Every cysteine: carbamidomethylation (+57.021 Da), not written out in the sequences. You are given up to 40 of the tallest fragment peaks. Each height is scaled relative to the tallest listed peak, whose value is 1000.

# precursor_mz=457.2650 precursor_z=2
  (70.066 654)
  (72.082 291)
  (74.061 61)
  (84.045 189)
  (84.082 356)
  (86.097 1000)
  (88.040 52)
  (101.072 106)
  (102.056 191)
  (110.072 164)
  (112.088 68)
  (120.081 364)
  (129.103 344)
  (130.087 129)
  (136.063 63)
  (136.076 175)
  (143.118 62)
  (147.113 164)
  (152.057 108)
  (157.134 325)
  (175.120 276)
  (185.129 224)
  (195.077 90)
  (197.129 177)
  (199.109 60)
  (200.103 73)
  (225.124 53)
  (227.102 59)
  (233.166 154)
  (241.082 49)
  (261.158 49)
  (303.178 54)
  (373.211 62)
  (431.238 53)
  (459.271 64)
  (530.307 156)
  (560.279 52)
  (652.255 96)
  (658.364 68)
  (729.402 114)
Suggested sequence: ALAQAVNAR - 99%
Modifications: none | Molecular formula: C38H68N14O12 | Error: +1.5 ppm | Bond coverage: 5 of 8 | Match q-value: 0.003 | Protein: Ubiquitin-like modifier-activating enzyme 1 (UBA1, P22314) | Protein positions: 360-368 | Protein's organism: Homo sapiens | Observed mass: 912.515 Da | Termini: one end was not made by the enzyme
Peaks accounted for:
72.08	immonium V
84.05	immonium Q-NH3
86.10	immonium L/I
101.07	immonium Q
112.09	immonium R-NH3
157.13	a2
175.12	y1
185.13	b2
459.27	y4
530.31	y5
658.36	y6
729.40	y7

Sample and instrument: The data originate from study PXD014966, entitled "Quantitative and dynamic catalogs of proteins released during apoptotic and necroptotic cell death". Organism: Homo sapiens. Recorded for this sample: time: 1 h; method: label-free. Proteins were proteolysed with trypsin. Fragmentation mode: HCD.